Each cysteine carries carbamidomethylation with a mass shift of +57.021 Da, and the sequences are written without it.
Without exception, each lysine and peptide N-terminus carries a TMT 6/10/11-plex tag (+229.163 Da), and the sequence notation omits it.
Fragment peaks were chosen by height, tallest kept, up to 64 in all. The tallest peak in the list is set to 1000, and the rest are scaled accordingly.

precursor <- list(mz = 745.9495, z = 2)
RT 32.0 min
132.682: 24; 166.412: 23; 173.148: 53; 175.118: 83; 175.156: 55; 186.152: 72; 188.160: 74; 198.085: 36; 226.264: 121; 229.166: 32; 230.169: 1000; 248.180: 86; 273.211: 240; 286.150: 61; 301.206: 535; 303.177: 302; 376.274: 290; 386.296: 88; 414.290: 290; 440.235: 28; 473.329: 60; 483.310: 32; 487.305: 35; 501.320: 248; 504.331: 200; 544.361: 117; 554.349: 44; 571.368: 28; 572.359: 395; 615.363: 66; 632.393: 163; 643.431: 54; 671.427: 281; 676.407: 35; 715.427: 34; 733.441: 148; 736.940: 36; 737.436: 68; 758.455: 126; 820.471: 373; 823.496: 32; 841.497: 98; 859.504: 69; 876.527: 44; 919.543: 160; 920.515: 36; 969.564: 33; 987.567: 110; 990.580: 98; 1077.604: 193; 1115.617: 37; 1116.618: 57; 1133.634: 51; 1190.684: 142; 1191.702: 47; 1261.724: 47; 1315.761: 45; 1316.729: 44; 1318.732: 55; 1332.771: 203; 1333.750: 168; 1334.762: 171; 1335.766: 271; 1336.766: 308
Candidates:
- ALSAVSTQQK, 0.99
Mods: only the fixed ones | Formula: C59[13C]8H117N15[15N]2O20 | Monoisotopic mass: 1489.8870 Da | Intensity explained: 69% | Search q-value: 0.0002 | From protein: Golgin subfamily A member 2 (GOLGA2, Q08379) | Organism: Homo sapiens | Stretches of unproven order: none
Explained peaks: intact tag at 230.169; b1 at 301.206; b4 at 572.359; y5 at 820.471; b2 at 414.290; y1 at 376.274; b5 at 671.427; b3 at 501.320; a1 at 273.211; y2 at 504.331; y8 at 1077.604; y3 at 632.393; y6 at 919.543; y4 at 733.441; y9 at 1190.684; b6 at 758.455; a4 at 544.361; b8 at 987.567; b7-18 at 841.497; y7 at 990.580; a2 at 386.296; b7 at 859.504; prec-17(2+) at 737.436; y3-17 at 615.363; a3 at 473.329; a5 at 643.431; b4-18 at 554.349; b9 at 1115.617; prec-18(2+) at 736.940; y2-17 at 487.305; y4-18 at 715.427; b8-18 at 969.564; b3-18 at 483.310

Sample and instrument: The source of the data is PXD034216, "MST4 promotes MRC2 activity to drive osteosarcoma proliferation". The sample analysed here came from Homo sapiens. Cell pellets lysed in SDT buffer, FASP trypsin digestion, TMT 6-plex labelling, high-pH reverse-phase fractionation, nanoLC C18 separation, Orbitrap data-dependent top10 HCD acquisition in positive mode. Sample conditions: strain: SaOS-2; material: osteosarcoma cells; tmt mix: MST4 overexpression and empty vector control, three replicates each. Digestion protease: trypsin. Instrument = Orbitrap Fusion; fragmentation = HCD.